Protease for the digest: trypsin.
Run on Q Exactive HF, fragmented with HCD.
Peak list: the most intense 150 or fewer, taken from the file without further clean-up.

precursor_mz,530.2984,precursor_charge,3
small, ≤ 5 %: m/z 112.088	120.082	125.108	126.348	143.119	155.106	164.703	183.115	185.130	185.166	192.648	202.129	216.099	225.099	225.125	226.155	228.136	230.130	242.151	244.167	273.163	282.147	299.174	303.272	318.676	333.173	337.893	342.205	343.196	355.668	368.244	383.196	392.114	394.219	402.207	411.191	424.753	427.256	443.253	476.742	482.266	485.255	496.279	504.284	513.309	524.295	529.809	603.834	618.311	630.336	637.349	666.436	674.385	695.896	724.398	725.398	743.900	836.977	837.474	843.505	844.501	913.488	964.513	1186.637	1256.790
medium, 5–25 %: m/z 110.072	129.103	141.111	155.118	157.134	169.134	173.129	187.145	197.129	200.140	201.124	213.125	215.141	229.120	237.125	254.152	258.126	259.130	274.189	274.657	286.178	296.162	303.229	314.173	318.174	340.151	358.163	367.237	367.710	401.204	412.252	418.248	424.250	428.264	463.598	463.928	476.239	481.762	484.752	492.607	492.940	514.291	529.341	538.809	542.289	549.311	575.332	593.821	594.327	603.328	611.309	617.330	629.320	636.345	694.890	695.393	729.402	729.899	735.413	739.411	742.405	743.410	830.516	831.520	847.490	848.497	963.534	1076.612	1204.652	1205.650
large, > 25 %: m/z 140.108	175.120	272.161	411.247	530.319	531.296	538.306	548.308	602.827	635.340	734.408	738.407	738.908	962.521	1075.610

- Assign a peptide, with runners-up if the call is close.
  1) LSK[+56.0262]ELDLVSHHVR	very likely, 90%

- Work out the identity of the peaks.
  110.072 imm(H), 112.088 imm(R-NH3), 173.129 a2, 175.120 y1, 183.115 b2-H2O, 201.124 b2, 202.129 b2+i, 225.099 int. SH, 229.120 int. LD, 244.167 int. SK[+56.0262]-CO, 254.152 int. SK[+56.0262]-H2O, 272.161 int. SK[+56.0262], 273.163 int. SK[+56.0262]+i, 274.189 y2, 274.657 y4^2, 286.178 int. K[+56.0262]E-CO, 296.162 int. K[+56.0262]E-H2O, 314.173 int. K[+56.0262]E, 318.174 y5^2, 318.676 y5^2+i, 340.151 int. ELD-H2O, 342.205 int. LDL, 358.163 int. ELD, 367.237 b3-H2O, 367.710 y6^2, 368.244 b3-H2O+i, 383.196 int. SK[+56.0262]E-H2O, 394.219 y3-NH3, 401.204 int. SK[+56.0262]E, 402.207 int. SK[+56.0262]E+i, 411.247 y3, 412.252 y3+i, 424.250 y7^2, 424.753 y7^2+i, 427.256 int. K[+56.0262]EL, 463.598 y11^3, 463.928 y11^3+i, 481.762 y8^2, 482.266 y8^2+i, 492.607 y12^3, 492.940 y12^3+i, 496.279 b4-H2O, 514.291 b4, 524.295 precursor-H2O^3, 538.306 y9^2, 538.809 y9^2+i, 542.289 int. K[+56.0262]ELD, 548.308 y4, 549.311 y4+i, 593.821 y10-H2O^2, 594.327 y10-H2O^2+i, 602.827 y10^2, 603.328 y10^2+i, 603.834 y10^2+2i, 617.330 y5-H2O, 618.311 y5-NH3, 635.340 y5, 636.345 y5+i, 637.349 y5+2i, 694.890 y11^2, 695.393 y11^2+i, 695.896 y11^2+2i, 729.402 y12-H2O^2, 729.899 y12-H2O^2+i, 734.408 y6, 735.413 y6+i, 738.407 y12^2, 738.908 y12^2+i, 739.411 y12^2+2i, 742.405 b6, 743.410 b6+i, 847.490 y7, 848.497 y7+i, 962.521 y8, 1075.610 y9, 1076.612 y9+i, 1186.637 y10-H2O, 1204.652 y10, 1205.650 y10+i